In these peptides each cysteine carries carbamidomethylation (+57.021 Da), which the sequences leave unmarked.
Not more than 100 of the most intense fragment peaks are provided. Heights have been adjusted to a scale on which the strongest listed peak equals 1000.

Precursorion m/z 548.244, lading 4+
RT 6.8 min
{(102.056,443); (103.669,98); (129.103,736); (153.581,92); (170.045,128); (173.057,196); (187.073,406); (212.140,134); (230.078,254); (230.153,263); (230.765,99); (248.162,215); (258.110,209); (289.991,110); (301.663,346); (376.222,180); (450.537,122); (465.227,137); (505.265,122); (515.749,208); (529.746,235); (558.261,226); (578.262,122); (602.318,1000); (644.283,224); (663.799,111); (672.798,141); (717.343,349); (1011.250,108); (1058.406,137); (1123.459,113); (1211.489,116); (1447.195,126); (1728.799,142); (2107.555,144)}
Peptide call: TKGGKDGGGGGGEGGDGEDPEQTK
Match confidence: 0.90
Alternatives: n/a
Theoretical neutral mass: 2188.9469 Da
Share of listed intensity explained: 78%
Protein's organism: Marchantia polymorpha
Precursor neutral mass: 2188.947 Da
Fragment matches: y2 at 248.162; y3 at 376.222; y4 at 505.265; y5 at 602.318; y5(2+) at 301.663; y6 at 717.343; b2 at 230.153; b12(2+) at 465.227; b13(2+) at 529.746; b14(2+) at 558.261; b16(2+) at 644.283; b17(2+) at 672.798; y1-H2O at 129.103; b2-H2O at 212.140; b15-NH3(2+) at 578.262; b17-H2O(2+) at 663.799; internal DG at 173.057; internal GE at 187.073; internal DGG at 230.078; internal EQ at 258.110; imm(E) at 102.056

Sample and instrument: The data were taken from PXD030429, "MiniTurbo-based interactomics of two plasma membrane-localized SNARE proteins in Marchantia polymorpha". Origin (species): Marchantia polymorpha. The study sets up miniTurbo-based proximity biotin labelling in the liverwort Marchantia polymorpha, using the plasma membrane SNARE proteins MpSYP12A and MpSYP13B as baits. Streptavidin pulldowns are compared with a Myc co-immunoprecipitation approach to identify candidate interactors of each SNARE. Enzyme: trypsin. For these measurements the instrument was Q Exactive and fragmentation was done by HCD.